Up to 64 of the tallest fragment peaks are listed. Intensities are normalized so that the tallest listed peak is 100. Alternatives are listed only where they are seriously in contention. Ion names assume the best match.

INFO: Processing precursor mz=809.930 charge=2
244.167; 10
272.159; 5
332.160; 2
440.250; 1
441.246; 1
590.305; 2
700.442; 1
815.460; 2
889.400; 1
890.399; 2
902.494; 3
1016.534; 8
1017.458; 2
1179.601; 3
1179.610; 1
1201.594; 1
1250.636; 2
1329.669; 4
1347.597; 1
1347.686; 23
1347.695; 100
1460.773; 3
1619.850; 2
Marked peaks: {"a2": 244.167, "b2": 272.159, "int(PAY)": 332.160, "b4": 440.250, "int(IQQA)": 441.246, "y10²⁺": 590.305, "y6": 700.442, "y7": 815.460, "y8": 902.494, "y9": 1016.534, "y10": 1179.601, "y11": 1250.636, "y12-H2O": 1329.669, "y12": 1347.686, "y13": 1460.773}
Plausible peptides:
1. (+57.02)-TLPAYNSDIQQALK	good
Mods: carbamidomethylation on the N-terminus
Molecular formula: C71H115N19O24
Theoretical neutral mass: 1617.8362 Da
Share of listed intensity explained: 39%
Cleavages seen: 8 of 13
Protein: Uncharacterized protein (A0A6M4B741)
Neutral mass: 1617.845 Da

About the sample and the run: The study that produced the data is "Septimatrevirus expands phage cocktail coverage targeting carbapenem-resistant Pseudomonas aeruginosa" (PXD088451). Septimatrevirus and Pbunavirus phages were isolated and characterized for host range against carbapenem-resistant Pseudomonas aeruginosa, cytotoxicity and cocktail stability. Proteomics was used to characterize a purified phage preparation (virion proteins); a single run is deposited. Proteolysis was carried out with trypsin. Note that the instrument was timsTOF HT.